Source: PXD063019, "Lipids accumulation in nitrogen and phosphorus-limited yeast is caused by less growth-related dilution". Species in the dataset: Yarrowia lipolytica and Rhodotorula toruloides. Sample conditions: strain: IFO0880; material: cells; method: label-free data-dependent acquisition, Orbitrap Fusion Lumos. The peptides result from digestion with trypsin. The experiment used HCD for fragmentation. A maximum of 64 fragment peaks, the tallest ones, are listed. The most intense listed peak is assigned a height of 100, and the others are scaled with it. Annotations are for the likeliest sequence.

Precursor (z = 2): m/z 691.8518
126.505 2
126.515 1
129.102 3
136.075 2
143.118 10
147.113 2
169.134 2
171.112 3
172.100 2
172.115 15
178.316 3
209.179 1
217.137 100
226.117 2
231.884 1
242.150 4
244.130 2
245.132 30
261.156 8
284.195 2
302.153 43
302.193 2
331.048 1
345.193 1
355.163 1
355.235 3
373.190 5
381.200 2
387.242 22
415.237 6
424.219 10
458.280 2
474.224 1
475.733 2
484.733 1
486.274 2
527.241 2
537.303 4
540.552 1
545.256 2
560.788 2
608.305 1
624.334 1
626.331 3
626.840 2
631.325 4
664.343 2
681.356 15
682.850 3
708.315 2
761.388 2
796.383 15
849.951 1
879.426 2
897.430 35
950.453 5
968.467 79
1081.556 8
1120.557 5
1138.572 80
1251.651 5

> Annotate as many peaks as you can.
147.113: y(1) +K, 261.156: y(2) +N, 424.219: y(3) +Y, 537.303: y(4) +L, 624.334: y(5) +S, 681.356: y(6) +G, 796.383: y(7) +D, 897.430: y(8) +T, 968.467: y(9) +A, 484.733: y(9)++, 1081.556: y(10) +I, 1138.572: y(11) +G, 1251.651: y(12) +I, 626.331: y(12)++, 245.132: b(2) +MI, 302.153: b(3) +G, 415.237: b(4) +I, 486.274: b(5) +A, 129.102: y(1)-H2O, 244.130: y(2)-NH3, 879.426: y(8)-H2O, 950.453: y(9)-H2O, 475.733: y(9)-H2O++, 1120.557: y(11)-H2O, 560.788: y(11)-H2O++, 217.137: a(2), 387.242: a(4), 458.280: a(5), 682.850: precursor-H2O++, 143.118: int. IG-CO, 171.112: int. IG, 242.150: int. GIA, 284.195: int. IGI, 355.235: int. IGIA, 136.075: Imm-Y

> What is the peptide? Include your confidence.
MIGIATDGSLYNK [almost certain]

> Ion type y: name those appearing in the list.
y1, y2, y3, y4, y5, y6, y7, y8, y9, y10, y11 and y12.